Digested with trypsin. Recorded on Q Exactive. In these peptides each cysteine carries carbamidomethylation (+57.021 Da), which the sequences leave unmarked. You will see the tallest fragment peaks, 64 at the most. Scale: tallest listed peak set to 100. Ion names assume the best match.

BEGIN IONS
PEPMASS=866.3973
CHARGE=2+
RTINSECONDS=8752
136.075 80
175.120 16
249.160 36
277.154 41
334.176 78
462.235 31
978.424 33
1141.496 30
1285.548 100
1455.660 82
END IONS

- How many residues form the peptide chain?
  Number of residues: 15.

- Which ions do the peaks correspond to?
  immonium Y at 136.075, y1 at 175.120, a2 at 249.160, b2 at 277.154, b3 at 334.176, y4 at 462.235, y8 at 978.424, y9 at 1141.496, y11 at 1285.548, y13 at 1455.660

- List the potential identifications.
  YLGLGSYSQWDEGTR [90%]